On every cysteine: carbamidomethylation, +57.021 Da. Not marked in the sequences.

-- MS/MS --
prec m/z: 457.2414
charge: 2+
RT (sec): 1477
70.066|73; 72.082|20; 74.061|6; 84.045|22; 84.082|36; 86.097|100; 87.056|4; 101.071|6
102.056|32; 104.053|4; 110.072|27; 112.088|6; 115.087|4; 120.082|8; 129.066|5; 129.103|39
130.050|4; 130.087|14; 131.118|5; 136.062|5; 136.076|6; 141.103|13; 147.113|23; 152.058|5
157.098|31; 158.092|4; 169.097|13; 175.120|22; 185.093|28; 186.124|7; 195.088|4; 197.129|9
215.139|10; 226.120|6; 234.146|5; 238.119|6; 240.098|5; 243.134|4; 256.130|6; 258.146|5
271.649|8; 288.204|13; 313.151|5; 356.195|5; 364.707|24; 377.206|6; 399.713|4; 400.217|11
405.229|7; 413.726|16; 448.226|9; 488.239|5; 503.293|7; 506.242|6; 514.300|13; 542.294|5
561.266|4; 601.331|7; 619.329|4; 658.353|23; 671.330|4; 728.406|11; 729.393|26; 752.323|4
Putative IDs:
- SPAGSPELR	0.99
Mods: none
Formula: C38H64N12O14
Theoretical neutral mass: 912.4665 Da
Matched intensity: 59%
Bonds covered: 7 of 8
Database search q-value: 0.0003
Protein match: Chromosome alignment-maintaining phosphoprotein 1 (CHAMP1, Q96JM3)
Residues: 432-440
Species: Homo sapiens
Peak assignments: imm P = 70.066, imm E-H2O = 84.045, imm L/I = 86.097, int(AG-CO) = 101.071, imm E = 102.056, imm R-NH3 = 112.088, int(AG) = 129.066, int(PA-CO) = 141.103, a2 = 157.098, y1-NH3 = 158.092, int(PA) = 169.097, y1 = 175.120, b2 = 185.093, int(EL-CO) = 215.139, int(PAG) = 226.120, b3-H2O = 238.119, int(EL) = 243.134, b3 = 256.130, y2 = 288.204, b4 = 313.151, y7-H2O 2+ = 356.195, y3-NH3 = 400.217, y8 2+ = 413.726, y4 = 514.300, y5 = 601.331, y6 = 658.353, y7 = 729.393

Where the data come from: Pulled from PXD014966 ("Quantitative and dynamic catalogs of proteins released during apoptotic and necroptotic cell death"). Organism: Homo sapiens. Sample conditions: time: 7 h; method: label-free. Proteins were digested with trypsin. Fragment ions were generated by HCD.